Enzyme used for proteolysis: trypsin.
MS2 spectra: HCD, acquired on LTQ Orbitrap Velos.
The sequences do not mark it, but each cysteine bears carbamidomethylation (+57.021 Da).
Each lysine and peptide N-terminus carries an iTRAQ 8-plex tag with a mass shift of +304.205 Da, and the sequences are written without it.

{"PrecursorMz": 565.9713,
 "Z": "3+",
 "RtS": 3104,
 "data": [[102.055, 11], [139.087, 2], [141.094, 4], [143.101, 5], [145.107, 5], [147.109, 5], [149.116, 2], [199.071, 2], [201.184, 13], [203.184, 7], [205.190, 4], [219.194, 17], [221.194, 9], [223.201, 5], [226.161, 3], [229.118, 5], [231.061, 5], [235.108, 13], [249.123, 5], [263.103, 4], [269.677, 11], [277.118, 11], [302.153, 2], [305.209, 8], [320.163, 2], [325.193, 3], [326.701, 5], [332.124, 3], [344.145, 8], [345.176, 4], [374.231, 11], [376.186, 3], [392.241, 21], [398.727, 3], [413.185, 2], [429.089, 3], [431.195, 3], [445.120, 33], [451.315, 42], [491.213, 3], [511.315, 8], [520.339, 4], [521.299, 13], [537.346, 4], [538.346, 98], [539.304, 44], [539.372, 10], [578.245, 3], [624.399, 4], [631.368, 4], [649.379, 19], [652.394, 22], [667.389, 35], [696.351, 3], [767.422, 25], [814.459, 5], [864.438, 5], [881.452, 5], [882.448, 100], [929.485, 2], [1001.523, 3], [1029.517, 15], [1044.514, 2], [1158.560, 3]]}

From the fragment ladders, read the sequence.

Since the precursor at m/z 565.9713 has charge 3+, its neutral mass is 1694.892 Da.

y ions: C-terminus first, starting mass water plus a proton (19.018):
y1 451.315: +432.297 = K(+304.21)
y2 538.346: +87.031 = S
y3 667.389: +129.043 = E
y4 814.459: +147.070 = F
y5 929.485: +115.026 = D
y6 1044.514: +115.029 = D
Gap from the last y ion to MH+: 651.39 = an open gap

Stepping through the b ions from the N-terminus, beginning from a proton (1.007):
b1 392.241: +391.234 = S with the terminal +304.21
b2 539.304: +147.063 = F
b3 652.394: +113.090 = L/I
b4 767.422: +115.028 = D
b5 882.448: +115.026 = D
b6 1029.517: +147.069 = F
b7 1158.560: +129.043 = E
From the final b ion to the whole peptide (MH+ minus water): 519.33 = tentatively K(+304.21) + S, order unknown

The assignment is SFLDDFESK, and calculation gives its mass as 1694.898 Da. The mass differences alone cannot distinguish L from I.

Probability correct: 0.99
Peak labels: 882.448 b5, 538.346 y2, 539.304 b2, 451.315 y1, 667.389 y3, 767.422 b4, 652.394 b3, 392.241 b1, 649.379 y3-H2O, 1029.517 b6, 521.299 b2-H2O, 235.108 DF-CO internal, 277.118 FE internal, 102.055 imm(E), 269.677 y2^2, 305.209 tag ion, 344.145 LDD internal, 511.315 a2, 814.459 y4, 249.123 FE-CO internal, 231.061 DD internal, 229.118 LD internal, 864.438 b5-H2O, 624.399 a3, 520.339 y2-H2O, 263.103 DF internal, 1158.560 b7, 1001.523 a6, 398.727 y4-H2O^2, 491.213 FLDD internal, 226.161 y1^2, 325.193 y3-H2O^2, 376.186 FLD internal, 929.485 y5, 1044.514 y6